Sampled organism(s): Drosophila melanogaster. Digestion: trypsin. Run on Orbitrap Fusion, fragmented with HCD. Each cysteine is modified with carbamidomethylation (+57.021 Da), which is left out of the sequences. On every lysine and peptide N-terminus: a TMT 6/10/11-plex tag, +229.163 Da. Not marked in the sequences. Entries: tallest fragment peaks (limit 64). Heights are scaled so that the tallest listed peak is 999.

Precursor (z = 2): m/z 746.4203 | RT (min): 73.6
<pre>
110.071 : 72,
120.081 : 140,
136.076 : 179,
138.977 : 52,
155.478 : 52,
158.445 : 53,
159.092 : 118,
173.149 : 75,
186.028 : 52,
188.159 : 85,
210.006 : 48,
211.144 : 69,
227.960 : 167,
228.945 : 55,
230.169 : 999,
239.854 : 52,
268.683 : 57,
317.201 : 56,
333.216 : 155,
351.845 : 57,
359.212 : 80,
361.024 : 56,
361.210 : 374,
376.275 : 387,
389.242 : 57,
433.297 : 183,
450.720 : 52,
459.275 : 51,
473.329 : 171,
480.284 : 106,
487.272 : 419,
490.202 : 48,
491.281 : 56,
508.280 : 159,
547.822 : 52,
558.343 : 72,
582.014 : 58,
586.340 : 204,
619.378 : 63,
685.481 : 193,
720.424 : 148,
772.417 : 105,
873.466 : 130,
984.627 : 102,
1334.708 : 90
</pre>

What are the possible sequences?
AGEVWTWGK (high)

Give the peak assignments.
ion	m/z
Imm-W	159.09
cleaved tag	230.17
y1	376.28
y2	433.30
a3	459.28
b3	487.27
a4	558.34
b4	586.34
y3	619.38
y4	720.42
b5	772.42
b6	873.47

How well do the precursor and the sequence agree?
The m/z should be 746.4216 in theory, so the error is -1.8 ppm.

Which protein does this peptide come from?
Probable E3 ubiquitin-protein ligase HERC2 (HERC2, Q9VR91), residues 3249 to 3257.

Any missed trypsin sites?
No missed cleavages.

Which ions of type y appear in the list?
y1, y2, y3 and y4.